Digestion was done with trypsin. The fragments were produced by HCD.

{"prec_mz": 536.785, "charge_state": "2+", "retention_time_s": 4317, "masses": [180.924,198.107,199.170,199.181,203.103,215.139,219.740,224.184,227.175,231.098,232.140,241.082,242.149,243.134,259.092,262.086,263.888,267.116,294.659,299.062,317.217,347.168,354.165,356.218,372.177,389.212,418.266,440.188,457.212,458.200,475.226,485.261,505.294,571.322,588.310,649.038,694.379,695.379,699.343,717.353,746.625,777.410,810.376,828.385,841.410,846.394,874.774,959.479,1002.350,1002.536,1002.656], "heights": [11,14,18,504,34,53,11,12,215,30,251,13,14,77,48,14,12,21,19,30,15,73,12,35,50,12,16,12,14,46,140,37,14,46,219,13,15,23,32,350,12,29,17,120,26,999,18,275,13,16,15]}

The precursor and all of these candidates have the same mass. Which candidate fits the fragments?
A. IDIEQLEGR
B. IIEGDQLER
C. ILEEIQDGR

Choose C, ILEEIQDGR. Matched b and y ions per candidate: 2 for A, 5 for B and 11 for C.

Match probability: 99%
Explained peaks: 199.18 = a2, 215.14 = int LE-CO, 227.18 = b2, 231.10 = int EE-CO, 232.14 = y2, 241.08 = int EE-H2O, 242.15 = int IQ, 243.13 = int LE, 259.09 = int EE, 294.66 = y5(2+), 347.17 = y3, 354.17 = int LEE-H2O, 356.22 = b3, 372.18 = int LEE, 457.21 = y4-H2O, 458.20 = y4-NH3, 475.23 = y4, 485.26 = b4, 588.31 = y5, 699.34 = y6-H2O, 717.35 = y6, 828.39 = y7-H2O, 846.39 = y7, 959.48 = y8